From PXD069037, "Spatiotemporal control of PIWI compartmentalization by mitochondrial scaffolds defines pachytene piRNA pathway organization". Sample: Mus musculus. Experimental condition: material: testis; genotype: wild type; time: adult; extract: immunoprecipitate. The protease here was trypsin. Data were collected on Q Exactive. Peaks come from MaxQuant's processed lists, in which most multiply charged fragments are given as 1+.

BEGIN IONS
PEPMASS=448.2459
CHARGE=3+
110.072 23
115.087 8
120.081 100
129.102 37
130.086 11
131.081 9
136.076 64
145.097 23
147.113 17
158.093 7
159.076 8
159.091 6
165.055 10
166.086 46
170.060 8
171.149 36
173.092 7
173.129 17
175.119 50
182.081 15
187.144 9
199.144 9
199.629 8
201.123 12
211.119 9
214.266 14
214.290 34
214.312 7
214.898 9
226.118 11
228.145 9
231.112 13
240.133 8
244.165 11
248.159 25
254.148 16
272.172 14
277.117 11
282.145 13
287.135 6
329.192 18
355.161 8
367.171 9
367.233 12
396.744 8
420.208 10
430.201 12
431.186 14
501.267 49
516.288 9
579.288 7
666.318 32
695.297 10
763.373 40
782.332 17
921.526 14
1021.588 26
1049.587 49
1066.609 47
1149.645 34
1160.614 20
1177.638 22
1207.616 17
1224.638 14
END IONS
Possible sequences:
  TARPPLREQQF [very strong]
Elemental formula: C59H95N19O17; Intensity explained: 32%; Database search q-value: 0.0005; Residues whose order the peaks leave open: T1-A2, P4-R7
Fragment ions: {"120.081": "immonium F", "145.097": "a_2", "166.086": "y_1", "173.092": "b_2", "277.117": "y_2-NH3", "329.192": "b_3", "396.744": "b_7(2+)", "516.288": "b_9-H2O(2+)", "921.526": "b_8", "1021.588": "a_9", "1049.587": "b_9", "1149.645": "a_10", "1160.614": "b_10-NH3", "1177.638": "b_10", "1224.638": "y_10-NH3"}